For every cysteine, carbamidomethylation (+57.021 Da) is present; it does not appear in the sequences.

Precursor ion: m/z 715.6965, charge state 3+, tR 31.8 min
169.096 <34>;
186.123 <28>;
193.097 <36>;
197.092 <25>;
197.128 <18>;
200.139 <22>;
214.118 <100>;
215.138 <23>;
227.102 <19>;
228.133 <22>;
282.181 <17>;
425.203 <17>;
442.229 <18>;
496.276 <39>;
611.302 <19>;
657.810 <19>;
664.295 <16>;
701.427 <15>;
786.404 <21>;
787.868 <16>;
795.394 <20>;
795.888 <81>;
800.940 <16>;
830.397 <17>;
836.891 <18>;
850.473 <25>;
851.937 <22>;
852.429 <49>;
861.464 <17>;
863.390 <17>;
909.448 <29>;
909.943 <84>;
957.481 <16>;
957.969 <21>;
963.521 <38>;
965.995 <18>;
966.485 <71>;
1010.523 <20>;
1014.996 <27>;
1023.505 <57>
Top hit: VNLDIYLASRHHN(+0.98)DSYVK, probability 0.95
Mods: deamidation on N13 | Mass error: +1.2 ppm | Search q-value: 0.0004 | Source protein: Porin (Fjoh_1779, A5FJ03) | Order taken from the database: Y6-L7, A8-H11, H12-N13, S15-K18
Explained peaks:
a2	186.123
b2-17	197.092
NL-28 internal	200.139
b2	214.118
NL internal	228.133
b4-17	425.203
b4	442.229
y4	496.276
y5	611.302
y11(2+)	657.810
y13(2+)	795.888
y14(2+)	852.429
y7	863.390
y15(2+)	909.943
y16-18(2+)	957.481
y16-17(2+)	957.969
y16(2+)	966.485
y17-17(2+)	1014.996
y17(2+)	1023.505

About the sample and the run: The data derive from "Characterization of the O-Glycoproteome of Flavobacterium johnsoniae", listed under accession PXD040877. Taxonomy: Flavobacterium johnsoniae UW101. The sample: strain: UW101; extract: SDS-PAGE gel bands, trypsin digest. Cleaved with trypsin. Run on Orbitrap Fusion Lumos.